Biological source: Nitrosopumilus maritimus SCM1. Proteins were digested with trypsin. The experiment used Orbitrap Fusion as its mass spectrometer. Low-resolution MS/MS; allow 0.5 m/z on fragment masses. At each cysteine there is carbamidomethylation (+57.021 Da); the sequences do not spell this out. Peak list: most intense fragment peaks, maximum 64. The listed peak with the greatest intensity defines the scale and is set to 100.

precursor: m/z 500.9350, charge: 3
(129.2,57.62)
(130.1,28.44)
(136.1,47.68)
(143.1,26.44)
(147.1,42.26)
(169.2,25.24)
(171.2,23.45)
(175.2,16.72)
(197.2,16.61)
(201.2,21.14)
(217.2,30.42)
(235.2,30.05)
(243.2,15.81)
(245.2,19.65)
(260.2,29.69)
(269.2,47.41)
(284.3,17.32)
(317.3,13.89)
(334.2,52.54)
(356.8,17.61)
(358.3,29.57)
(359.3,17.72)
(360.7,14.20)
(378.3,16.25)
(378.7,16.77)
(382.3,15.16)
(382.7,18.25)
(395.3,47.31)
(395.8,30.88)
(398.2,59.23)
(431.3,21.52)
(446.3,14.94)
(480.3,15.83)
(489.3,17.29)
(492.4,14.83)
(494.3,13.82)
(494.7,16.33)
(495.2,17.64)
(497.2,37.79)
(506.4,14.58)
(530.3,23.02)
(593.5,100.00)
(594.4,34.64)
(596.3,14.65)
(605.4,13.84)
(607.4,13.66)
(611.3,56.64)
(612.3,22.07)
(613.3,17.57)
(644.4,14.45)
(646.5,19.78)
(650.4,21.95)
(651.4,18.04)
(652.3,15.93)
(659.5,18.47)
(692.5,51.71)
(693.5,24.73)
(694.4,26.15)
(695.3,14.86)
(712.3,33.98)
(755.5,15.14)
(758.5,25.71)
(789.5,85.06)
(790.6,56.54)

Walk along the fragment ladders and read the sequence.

Precursor at m/z 500.9350 and 3+, hence neutral mass 1499.783 Da.

From a start of water plus a proton (19.018), the y ions read from the C-terminal end:
y1 147.1: +128.1 = K/Q
y2 260.2: +113.1 = L/I
y3 359.3: +99.1 = V
y4 506.4: +147.1 = F
y5 593.5: +87.1 = S
y6 692.5: +99.0 = V
y7 789.5: +97.0 = P
Taking the last y ion from MH+ leaves 711.3 = a gap (residues unknown)

b ladder (N-terminus first), start = proton (1.007):
b2 269.2: +268.2 = maybe H + M; order not shown
b3 398.2: +129.0 = E
b4 497.2: +99.0 = V
b5 611.3: +114.1 = N
b6 712.3: +101.0 = T

Putting the steps together: (268.2 Da)EVNTPVSFVL(K/Q). This is not a full sequence. L stands for leucine or isoleucine, which have the same mass.

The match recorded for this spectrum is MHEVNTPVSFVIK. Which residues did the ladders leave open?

MH accounts for the 268.2 gap (calc. 268.099).
Total: 1499.781 Da calculated, 1499.783 Da from the precursor.

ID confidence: 99%
Annotation: {"y1": 147.1, "y2": 260.2, "y3": 359.3, "y4": 506.4, "y5": 593.5, "y6": 692.5, "y7": 789.5, "y7^2": 395.3, "b2": 269.2, "b3": 398.2, "b4": 497.2, "b5": 611.3, "b6": 712.3, "b6^2": 356.8, "y1-H2O": 129.2, "y2-NH3": 243.2, "b6-H2O": 694.4, "precursor-H2O^3": 495.2, "y5 iso1": 594.4, "b5 iso1": 612.3, "y6 iso1": 693.5, "b6-H2O iso1": 695.3}